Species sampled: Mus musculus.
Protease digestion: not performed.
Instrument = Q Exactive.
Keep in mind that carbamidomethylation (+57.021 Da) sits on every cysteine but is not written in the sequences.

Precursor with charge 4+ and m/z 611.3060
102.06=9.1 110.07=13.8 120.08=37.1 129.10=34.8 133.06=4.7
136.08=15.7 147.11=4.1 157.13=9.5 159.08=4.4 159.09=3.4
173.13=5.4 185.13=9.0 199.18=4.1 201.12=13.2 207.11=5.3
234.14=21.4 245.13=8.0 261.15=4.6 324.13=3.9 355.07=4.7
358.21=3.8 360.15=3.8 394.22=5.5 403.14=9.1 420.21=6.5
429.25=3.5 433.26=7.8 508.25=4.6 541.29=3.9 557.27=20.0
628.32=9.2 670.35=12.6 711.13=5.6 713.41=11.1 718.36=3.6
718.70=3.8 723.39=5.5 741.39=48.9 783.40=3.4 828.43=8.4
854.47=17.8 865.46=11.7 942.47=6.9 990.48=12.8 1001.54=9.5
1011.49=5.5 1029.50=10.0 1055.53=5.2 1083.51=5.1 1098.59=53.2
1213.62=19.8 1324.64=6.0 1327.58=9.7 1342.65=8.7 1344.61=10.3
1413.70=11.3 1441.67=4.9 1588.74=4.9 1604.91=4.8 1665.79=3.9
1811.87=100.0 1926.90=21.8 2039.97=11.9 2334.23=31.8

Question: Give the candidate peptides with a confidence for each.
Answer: GKAHFSISNSAEDPFIAIHADSK
Confidence: very high, 99%

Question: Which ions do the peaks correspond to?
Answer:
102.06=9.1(Imm-E) 110.07=13.8(Imm-H) 120.08=37.1(b3-H2O 2+) 129.10=34.8(y1-H2O) 133.06=4.7(unassigned)
136.08=15.7(unassigned) 147.11=4.1(y1) 157.13=9.5(int IA-CO) 159.08=4.4(int SA) 159.09=3.4(unassigned)
173.13=5.4(int SI-CO) 185.13=9.0(int IA) 199.18=4.1(unassigned) 201.12=13.2(int SI) 207.11=5.3(unassigned)
234.14=21.4(y2) 245.13=8.0(int PF) 261.15=4.6(unassigned) 324.13=3.9(int HAD) 355.07=4.7(unassigned)
358.21=3.8(int PFI) 360.15=3.8(int DPF) 394.22=5.5(b4) 403.14=9.1(int SAED) 420.21=6.5(y4)
429.25=3.5(int PFIA) 433.26=7.8(unassigned) 508.25=4.6(unassigned) 541.29=3.9(b5) 557.27=20.0(y5)
628.32=9.2(b6) 670.35=12.6(y6) 711.13=5.6(unassigned) 713.41=11.1(unassigned) 718.36=3.6(unassigned)
718.70=3.8(unassigned) 723.39=5.5(b7-H2O) 741.39=48.9(unassigned) 783.40=3.4(unassigned) 828.43=8.4(b8)
854.47=17.8(y8) 865.46=11.7(unassigned) 942.47=6.9(unassigned) 990.48=12.8(unassigned) 1001.54=9.5(y9)
1011.49=5.5(b10-H2O) 1029.50=10.0(b10) 1055.53=5.2(unassigned) 1083.51=5.1(b11-NH3) 1098.59=53.2(y10)
1213.62=19.8(y11) 1324.64=6.0(y12-H2O) 1327.58=9.7(b13-NH3) 1342.65=8.7(y12) 1344.61=10.3(b13)
1413.70=11.3(y13) 1441.67=4.9(b14) 1588.74=4.9(b15) 1604.91=4.8(unassigned) 1665.79=3.9(unassigned)
1811.87=100.0(unassigned) 1926.90=21.8(unassigned) 2039.97=11.9(unassigned) 2334.23=31.8(unassigned)

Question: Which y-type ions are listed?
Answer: y1, y2, y4, y5, y6, y8, y9, y10, y11, y12 and y13.

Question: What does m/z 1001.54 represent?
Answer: The peak at m/z 1001.54 comes from y9, that is, the last 9 residues (FIAIHADSK), charge 1+.

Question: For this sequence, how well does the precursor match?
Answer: -1.1 ppm, based on a calculated m/z of 611.3067.

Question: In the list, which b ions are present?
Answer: b4, b5, b6, b8, b10, b13, b14 and b15.